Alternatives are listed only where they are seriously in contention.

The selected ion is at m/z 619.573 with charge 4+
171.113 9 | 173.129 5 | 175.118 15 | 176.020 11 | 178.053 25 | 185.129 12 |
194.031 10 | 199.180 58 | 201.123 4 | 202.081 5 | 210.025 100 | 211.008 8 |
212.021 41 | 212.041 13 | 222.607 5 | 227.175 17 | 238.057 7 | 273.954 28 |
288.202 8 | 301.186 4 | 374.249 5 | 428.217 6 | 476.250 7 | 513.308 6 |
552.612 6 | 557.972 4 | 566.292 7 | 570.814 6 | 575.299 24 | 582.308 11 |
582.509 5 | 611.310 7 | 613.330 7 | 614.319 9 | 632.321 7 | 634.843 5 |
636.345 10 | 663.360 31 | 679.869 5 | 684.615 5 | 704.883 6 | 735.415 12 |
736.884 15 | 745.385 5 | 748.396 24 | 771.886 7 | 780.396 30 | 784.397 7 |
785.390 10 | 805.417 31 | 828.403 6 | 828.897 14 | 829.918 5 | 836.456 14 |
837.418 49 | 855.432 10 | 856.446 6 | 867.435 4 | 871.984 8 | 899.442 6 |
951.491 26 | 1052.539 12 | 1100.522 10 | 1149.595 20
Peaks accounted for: y(1) +R = 175.118 | y(3) +AK = 374.249 | y(5) +FD = 636.345 | y(6) +V = 735.415 | y(7) +T = 836.456 | y(8) +N(deam) = 951.491 | y(8)^2 = 476.250 | y(9) +T = 1052.539 | y(10) +P = 1149.595 | y(10)^2 = 575.299 | y(11)^2 +N = 632.321 | b(2) +LI = 227.175 | y(10)-18^2 = 566.292 | a(2) = 199.180
Best hit: LIGDAAKNQVAMNPTN(deam)TVFDAKR
Probability: 90%
Modifications: deamidation on N16
Elemental formula: C106H175N31O35S
Calculated mass: 2474.2588 Da
Bond coverage: 10 of 22
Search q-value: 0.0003

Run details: The study covers Homo sapiens and Mus musculus. Proteolysis was carried out with trypsin. Recorded on Q Exactive.